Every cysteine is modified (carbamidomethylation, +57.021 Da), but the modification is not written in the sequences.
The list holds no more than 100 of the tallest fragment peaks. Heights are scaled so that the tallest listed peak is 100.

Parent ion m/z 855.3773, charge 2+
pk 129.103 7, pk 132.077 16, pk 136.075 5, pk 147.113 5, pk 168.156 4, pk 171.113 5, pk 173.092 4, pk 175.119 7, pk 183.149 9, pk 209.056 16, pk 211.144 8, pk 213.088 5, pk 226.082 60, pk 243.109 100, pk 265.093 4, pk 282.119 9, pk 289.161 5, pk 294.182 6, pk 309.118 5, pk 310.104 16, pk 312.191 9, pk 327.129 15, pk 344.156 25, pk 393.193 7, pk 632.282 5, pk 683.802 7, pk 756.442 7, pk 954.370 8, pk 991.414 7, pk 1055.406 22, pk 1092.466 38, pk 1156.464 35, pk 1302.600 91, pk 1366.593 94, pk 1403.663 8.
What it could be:
#1 NQTPITTEEGMDM(ox)AR - strong
#2 NQTPITTEEGM(ox)DMAR - very weak
The fragments leave the site open.
Modified residues: oxidation on M13 | Formula: C67H112N20O28S2 | Mass error: +0.2 ppm | Share of listed intensity explained: 82% | Bonds covered: 7 of 14 | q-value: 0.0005 | From protein: Uncharacterized protein (PANT1444_LOCUS16949, A0A7S0F3U2) | Residues: 136-150 | Measured neutral mass: 1708.740 Da | Residues the ladder does not order: N1-Q2, P4-I5, E8-D12, M13-A14
Ions assigned, taking the likeliest candidate: 243.109 -> b2, 1366.593 -> y12, 1302.600 -> y12-CH4SO, 226.082 -> b2-NH3, 1092.466 -> y10-CH4SO, 1156.464 -> y10, 344.156 -> b3, 1055.406 -> y9, 327.129 -> b3-NH3, 183.149 -> internal PI-CO, 312.191 -> internal TPI, 954.370 -> y8, 211.144 -> internal PI, 683.802 -> y12^2, 991.414 -> y9-CH4SO, 175.119 -> y1, 393.193 -> y3, 294.182 -> internal TPI-H2O, 632.282 -> y6-CH4SO

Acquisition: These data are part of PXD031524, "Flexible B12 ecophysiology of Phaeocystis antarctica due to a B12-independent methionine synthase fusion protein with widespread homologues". The sample was obtained from Phaeocystis antarctica. Proteins were digested with trypsin. Mass spectrometer: Q Exactive.